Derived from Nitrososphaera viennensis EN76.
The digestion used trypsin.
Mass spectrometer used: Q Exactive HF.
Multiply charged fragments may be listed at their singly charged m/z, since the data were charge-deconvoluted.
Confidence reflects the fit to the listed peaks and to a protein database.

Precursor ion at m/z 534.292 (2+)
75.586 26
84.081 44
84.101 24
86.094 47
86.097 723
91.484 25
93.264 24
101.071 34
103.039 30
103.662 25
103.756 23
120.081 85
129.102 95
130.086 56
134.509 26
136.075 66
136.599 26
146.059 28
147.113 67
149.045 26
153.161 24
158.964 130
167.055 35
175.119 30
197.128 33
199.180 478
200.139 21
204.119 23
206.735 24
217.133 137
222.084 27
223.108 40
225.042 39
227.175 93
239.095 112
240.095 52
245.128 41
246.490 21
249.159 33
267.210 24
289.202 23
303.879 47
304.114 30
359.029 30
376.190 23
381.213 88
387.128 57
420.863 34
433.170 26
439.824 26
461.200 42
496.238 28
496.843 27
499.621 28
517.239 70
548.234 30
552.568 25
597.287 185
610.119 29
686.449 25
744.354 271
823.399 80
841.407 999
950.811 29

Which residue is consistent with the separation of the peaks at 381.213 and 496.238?
For a gap of 115.025, the match is aspartate (D), with residue mass 115.027.

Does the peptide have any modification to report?
No, nothing to report.

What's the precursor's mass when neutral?
The neutral mass is 1066.569 Da, from (m/z − 1.00728) × 2.

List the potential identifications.
IIPFTDSFK
How sure: confident, 99%

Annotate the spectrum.
| m/z | ion |
|---|---|
| 84.081 | Imm-K-NH3 |
| 86.097 | Imm-L/I |
| 120.081 | Imm-F |
| 129.102 | y1-H2O+ |
| 130.086 | y1-NH3+ |
| 147.113 | y1+ |
| 199.180 | a2+ |
| 217.133 | PF-CO internal |
| 227.175 | b2+ |
| 245.128 | PF internal |
| 304.114 | TDS internal |
| 381.213 | y3+ |
| 461.200 | PFTD internal |
| 496.238 | y4+ |
| 548.234 | PFTDS internal |
| 597.287 | y5+ |
| 744.354 | y6+ |
| 823.399 | y7-H2O+ |
| 841.407 | y7+ |